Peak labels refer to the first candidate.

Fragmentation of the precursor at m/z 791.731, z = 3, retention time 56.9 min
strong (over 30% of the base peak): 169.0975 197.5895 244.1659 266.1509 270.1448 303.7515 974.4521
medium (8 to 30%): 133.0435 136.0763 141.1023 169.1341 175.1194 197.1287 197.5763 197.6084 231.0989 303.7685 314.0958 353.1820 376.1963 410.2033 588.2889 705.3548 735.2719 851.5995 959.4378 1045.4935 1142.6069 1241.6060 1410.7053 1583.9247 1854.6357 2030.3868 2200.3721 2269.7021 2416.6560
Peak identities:
* 175.12 = y1
* 266.15 = internal APP
* 270.14 = internal PAT
* 353.18 = b4
* 376.20 = y4
* 705.35 = y7
* 974.45 = y10
* 1045.49 = y11
* 1241.61 = y13
Candidates, best first:
1. [Acetyl]-AAPATSAPSAPPAPVAPGDLSEGGSR, probability 90%
Modified residues: acetylation on the N-terminus; Matched intensity: 30%; Protein match: Thymidine phosphorylase (TYMP, A0A9L0T2D6); Protein's organism: Equus caballus; Measured neutral mass: 2372.171 Da

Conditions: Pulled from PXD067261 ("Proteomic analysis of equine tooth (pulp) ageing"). The sample material stems from Equus caballus. The sample: material: dental pulp of cheek tooth; extract: guanidine hydrochloride extract. Proteolysis was carried out with trypsin. The instrument was Q Exactive HF.